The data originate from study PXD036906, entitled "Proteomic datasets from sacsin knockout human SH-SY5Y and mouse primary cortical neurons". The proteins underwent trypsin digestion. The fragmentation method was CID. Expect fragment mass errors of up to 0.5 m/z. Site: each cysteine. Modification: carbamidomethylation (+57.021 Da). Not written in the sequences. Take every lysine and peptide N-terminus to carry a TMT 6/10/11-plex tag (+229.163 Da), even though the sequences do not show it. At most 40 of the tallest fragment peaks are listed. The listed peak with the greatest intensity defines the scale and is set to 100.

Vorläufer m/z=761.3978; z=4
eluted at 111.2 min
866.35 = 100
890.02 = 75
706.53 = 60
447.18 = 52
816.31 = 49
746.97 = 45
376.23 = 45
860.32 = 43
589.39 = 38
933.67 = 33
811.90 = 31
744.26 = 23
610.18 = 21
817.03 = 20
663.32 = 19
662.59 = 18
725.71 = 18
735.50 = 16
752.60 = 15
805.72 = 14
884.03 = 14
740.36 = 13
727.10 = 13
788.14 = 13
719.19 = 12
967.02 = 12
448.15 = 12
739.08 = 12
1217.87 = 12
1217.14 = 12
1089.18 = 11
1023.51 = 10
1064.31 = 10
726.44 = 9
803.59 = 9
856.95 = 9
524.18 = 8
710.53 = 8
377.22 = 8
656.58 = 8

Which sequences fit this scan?
FFEGPVTGIFSGYVNSMLQEYAK
Posterior probability: 0.99

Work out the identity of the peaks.
- y(1)+, 376.23
- y(2)+, 447.18
- y(2)+ 13C, 448.15
- b(2)+, 524.18
- b(9)++, 589.39
- y(3)+, 610.18
- y(9)++, 656.58
- b(11)++, 706.53
- b(12)-H2O++, 725.71
- y(4)+, 739.08
- y(11)++, 788.14
- y(12)++ or b(13)++, 816.31
- b(14)-H2O++, 856.95
- y(13)++, 860.32
- b(14)++, 866.35
- y(14)++, 933.67
- b(8)+, 1064.31
- b(20)++, 1217.14

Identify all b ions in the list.
b2, b8, b9, b11, b14 and b20.